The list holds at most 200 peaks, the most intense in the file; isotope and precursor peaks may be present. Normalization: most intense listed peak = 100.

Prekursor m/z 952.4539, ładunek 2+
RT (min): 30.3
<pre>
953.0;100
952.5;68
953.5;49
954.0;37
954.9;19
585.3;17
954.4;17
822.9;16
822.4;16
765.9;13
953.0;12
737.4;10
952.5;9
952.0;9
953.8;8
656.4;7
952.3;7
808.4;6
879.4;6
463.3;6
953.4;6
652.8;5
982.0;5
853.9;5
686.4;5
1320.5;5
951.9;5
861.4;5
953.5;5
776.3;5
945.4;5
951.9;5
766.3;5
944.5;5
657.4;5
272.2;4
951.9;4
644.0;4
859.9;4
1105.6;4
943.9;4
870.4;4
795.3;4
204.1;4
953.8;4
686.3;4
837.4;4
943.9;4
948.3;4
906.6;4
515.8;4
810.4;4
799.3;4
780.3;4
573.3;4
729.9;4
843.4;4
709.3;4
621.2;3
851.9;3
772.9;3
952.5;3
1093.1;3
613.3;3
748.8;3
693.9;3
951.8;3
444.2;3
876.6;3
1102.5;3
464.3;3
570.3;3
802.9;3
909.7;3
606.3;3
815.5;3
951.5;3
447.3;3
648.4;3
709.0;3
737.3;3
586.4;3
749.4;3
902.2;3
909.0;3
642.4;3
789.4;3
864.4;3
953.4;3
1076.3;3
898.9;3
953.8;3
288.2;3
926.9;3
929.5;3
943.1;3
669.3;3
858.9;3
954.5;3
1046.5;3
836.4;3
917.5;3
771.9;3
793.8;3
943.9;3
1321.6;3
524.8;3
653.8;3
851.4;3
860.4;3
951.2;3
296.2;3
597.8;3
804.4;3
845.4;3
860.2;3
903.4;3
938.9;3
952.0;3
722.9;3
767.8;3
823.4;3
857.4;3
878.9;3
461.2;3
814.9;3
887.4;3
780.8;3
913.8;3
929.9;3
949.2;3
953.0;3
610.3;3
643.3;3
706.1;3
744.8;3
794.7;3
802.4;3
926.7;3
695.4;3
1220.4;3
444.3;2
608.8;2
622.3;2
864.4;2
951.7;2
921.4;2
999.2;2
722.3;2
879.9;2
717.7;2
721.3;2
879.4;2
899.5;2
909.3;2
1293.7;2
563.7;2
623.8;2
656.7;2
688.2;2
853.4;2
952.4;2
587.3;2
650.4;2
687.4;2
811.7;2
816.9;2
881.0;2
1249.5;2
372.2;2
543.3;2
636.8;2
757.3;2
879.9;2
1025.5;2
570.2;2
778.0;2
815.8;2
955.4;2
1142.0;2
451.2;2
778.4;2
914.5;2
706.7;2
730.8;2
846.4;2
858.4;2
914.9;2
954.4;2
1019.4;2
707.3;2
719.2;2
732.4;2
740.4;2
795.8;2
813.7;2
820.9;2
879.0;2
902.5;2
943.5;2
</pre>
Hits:
1) GKDATNVGDEGGFAPNILE [near certain, 99%]
Calculated mass: 1902.8959 Da
Intensity explained: 9%
Observed mass: 1902.893 Da
Termini: one end was not made by the enzyme
Fragment ions: 372.2 (b4), 570.3 (b6-NH3), 585.3 (y5), 586.4 (y5 iso1), 656.4 (y6), 669.3 (b7-NH3), 686.4 (b7), 687.4 (b7 iso1), 765.9 (b16^2), 822.4 (b17^2), 860.4 (y8), 917.5 (y9), 943.5 (precursor-H2O^2), 1046.5 (y10)

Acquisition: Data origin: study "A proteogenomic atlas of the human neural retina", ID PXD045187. This one is from Homo sapiens. The protein sample was treated with chymotrypsin for digestion. Tandem mass spectra were obtained on timsTOF Pro 2. Low-resolution MS/MS; allow 0.5 m/z on fragment masses.